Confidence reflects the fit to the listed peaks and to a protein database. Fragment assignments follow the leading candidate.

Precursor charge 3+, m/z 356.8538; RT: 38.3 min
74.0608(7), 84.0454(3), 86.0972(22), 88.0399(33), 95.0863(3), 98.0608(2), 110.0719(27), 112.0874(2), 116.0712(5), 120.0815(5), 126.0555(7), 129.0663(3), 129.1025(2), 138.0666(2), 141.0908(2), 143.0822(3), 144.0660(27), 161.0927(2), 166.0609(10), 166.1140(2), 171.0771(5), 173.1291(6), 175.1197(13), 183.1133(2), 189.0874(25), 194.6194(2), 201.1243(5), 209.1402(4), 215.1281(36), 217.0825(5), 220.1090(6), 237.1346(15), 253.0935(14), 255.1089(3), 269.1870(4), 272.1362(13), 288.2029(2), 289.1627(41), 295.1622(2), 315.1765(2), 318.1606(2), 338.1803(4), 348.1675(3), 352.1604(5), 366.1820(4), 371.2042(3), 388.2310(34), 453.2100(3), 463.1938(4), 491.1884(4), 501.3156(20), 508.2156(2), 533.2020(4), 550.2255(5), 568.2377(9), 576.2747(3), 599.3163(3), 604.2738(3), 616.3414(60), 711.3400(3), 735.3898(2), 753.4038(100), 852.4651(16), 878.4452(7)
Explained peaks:
84.0454	imm E-H2O
86.0972	imm L/I
88.0399	imm D
110.0719	imm H
112.0874	imm R-NH3
173.1291	a2
175.1197	y1
183.1133	b2-H2O
194.6194	y3++
201.1243	b2
272.1362	y2-NH3
289.1627	y2
338.1803	b3
371.2042	y3-NH3
388.2310	y3
453.2100	b4
599.3163	y5-NH3
616.3414	y5
Candidates:
1. SIHDEVVNR [0.99]
Theoretical neutral mass: 1067.5360 Da
Intensity explained: 41%
Bonds covered: 6 of 8
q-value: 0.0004
Protein's organism: Homo sapiens
Order taken from the database: S1-I2, E5-V6

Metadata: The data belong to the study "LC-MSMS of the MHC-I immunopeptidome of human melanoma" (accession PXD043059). Origin (species): Homo sapiens. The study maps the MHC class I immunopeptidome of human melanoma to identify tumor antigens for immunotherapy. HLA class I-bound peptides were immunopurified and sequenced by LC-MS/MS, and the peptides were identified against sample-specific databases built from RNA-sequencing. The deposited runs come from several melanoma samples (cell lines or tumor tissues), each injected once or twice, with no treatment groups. Protease: none. Instrument of acquisition: orbitrap.